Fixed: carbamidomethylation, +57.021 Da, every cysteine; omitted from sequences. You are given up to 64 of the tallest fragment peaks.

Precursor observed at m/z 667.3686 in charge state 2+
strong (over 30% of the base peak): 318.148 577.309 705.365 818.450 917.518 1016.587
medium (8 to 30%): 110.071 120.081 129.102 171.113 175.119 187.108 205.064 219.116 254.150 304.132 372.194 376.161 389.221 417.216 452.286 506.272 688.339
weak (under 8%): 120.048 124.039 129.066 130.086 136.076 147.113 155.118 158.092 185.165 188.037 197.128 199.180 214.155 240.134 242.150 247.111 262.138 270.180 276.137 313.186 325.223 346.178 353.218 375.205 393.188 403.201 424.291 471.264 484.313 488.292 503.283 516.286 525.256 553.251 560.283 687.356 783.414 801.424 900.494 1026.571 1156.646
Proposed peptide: LGM[Oxidation]VVLQALW[Dioxidation]R
ID confidence: 90%
Also possible: none found
Modified residues: oxidation on M3 and dioxidation on W10 | Formula: C60H100N16O16S | Calculated mass: 1332.7224 Da | Precursor error: +0.2 ppm | Share of listed intensity explained: 78% | Bond coverage: 9 of 10 | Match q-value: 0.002 | Protein: Eukaryotic translation initiation factor 3 subunit M (LOC118263919, A0A2H1VD71) | Location: 100-110 | Neutral mass: 1332.723 Da | Residues the ladder does not order: L1-G2
Labelled peaks: 175.119 (y1); 393.188 (y2); 506.272 (y3); 577.309 (y4); 705.365 (y5); 818.450 (y6); 917.518 (y7); 1016.587 (y8); 171.113 (b2); 318.148 (b3); 417.216 (b4); 516.286 (b5); 158.092 (y1-17); 376.161 (y2-17); 560.283 (y4-17); 688.339 (y5-17); 801.424 (y6-17); 900.494 (y7-17); 1156.646 (y10-64); 254.150 (b3-64); 353.218 (b4-64); 452.286 (b5-64); 389.221 (a4); 488.292 (a5); 205.064 (internal GM[Oxidation]); 214.155 (internal LQ-28); 219.116 (internal M[Oxidation]V-28); 242.150 (internal LQ); 247.111 (internal M[Oxidation]V); 304.132 (internal GM[Oxidation]V); 313.186 (internal LQA); 346.178 (internal M[Oxidation]VV); 403.201 (internal GM[Oxidation]VV)

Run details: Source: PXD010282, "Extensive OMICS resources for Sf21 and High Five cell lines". The study covers Spodoptera frugiperda and Trichoplusia ni. The sample: strain: Sf21; material: cells; extract: tryptic peptides, high pH reversed-phase prefractionated; method: MaxQuant Andromeda peak list, HCD FTMS. Proteolysis was carried out with trypsin. Note that fragments of known charge are reported as if singly charged.